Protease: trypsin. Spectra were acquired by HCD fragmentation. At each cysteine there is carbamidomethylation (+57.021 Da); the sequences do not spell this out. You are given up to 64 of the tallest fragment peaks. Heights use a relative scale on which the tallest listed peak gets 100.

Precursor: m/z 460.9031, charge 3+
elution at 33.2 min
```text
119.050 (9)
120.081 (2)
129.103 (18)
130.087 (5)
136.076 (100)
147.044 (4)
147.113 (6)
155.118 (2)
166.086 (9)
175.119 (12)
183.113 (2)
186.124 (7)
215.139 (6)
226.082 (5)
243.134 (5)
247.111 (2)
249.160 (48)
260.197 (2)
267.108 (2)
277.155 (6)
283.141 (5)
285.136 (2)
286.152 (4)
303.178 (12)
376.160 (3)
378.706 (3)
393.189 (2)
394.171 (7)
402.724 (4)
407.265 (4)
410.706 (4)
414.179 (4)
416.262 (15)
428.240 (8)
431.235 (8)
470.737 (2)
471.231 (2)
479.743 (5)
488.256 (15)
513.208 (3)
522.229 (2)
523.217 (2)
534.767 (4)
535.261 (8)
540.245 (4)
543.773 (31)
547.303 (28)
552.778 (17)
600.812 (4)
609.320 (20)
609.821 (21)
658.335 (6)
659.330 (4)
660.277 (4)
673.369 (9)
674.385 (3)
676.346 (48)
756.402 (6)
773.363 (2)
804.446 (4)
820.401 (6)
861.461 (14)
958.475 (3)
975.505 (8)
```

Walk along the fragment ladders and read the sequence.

Precursor m/z = 460.9031, charge = 3+, neutral mass = 1379.687 Da.

Reading the y ions from the C-terminus, with water plus a proton (19.018) as the start:
y1 175.119: +156.101 = R
y2 303.178: +128.059 = Q
y3 416.262: +113.084 = L/I
y4 547.303: +131.041 = M
y5 676.346: +129.043 = E
y6 804.446: +128.100 = K
y7 861.461: +57.015 = G
y8 975.505: +114.044 = N
From the final y ion to the full peptide (MH+): 405.19 = residues not identified by this step

From these steps alone: [gap 405.19]NGKEMLQR. L stands for leucine or isoleucine, which have the same mass.

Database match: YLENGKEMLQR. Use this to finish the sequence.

405.19 Da is YLE, whose residues add up to 405.190.
The peptide's calculated mass is 1379.687 Da.

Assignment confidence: firm
Identified fragments: Imm-Y 136.076; a2 249.160; y5 676.346; y9-H2O++ 543.773; y4 547.303; y10++ isotope 609.821; y10++ 609.320; y9++ 552.778; y8++ 488.256; y3 416.262; y7 861.461; y1 175.119; y2 303.178; y8 975.505; y7++ 431.235; int(GK) 186.124; b2 277.155; int(LE-CO) 215.139; y5-H2O 658.335; y8-NH3++ 479.743; int(LE) 243.134; y6 804.446; y10-NH3++ 600.812; y6++ 402.724; y2-NH3 286.152; y8-NH3 958.475